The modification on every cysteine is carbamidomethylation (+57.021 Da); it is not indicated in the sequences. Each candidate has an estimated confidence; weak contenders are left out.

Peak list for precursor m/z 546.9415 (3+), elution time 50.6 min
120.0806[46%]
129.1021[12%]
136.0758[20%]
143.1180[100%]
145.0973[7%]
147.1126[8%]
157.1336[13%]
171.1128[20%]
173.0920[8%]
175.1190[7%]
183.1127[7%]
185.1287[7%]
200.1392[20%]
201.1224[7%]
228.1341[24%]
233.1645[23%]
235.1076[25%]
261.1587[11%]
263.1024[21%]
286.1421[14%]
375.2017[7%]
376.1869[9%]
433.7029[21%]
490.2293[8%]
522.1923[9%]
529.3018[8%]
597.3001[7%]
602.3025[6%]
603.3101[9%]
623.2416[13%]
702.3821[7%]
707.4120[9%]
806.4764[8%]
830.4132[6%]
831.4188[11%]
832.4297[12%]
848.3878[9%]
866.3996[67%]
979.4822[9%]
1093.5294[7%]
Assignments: 147.1126 (y1), 597.3001 (y5), 866.3996 (y8), 433.7029 (y8^2), 979.4822 (y9), 1093.5294 (y10), 171.1128 (b2), 286.1421 (b3), 129.1021 (y1-H2O), 848.3878 (y8-H2O), 143.1180 (a2), 200.1392 (internal IN-CO), 228.1341 (internal IN), 233.1645 (internal FI-CO), 235.1076 (internal DF-CO), 261.1587 (internal FI), 263.1024 (internal DF), 375.2017 (internal FIN), 376.1869 (internal IDF), 490.2293 (internal DFIN), 522.1923 (internal PGDHD), 623.2416 (internal PGDHDT), 120.0806 (imm(F))
Top candidate: GIDFINIPGDHDTPK [0.99]
Modified residues: none
Elemental formula: C73H111N19O24
Theoretical neutral mass: 1637.8049 Da
Matched intensity: 76%
Order not fixed by the main ion series: G1-I2, F4-I5, P8-D10, H11-P14

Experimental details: The sample: organism: Metallosphaera javensis and Candidatus Micrarchaeota ARM-1; material: whole cells; treatment: co-culture with symbiont ARM-1. Enzyme: trypsin. Recorded with HCD fragmentation (instrument: Orbitrap Exploris 480).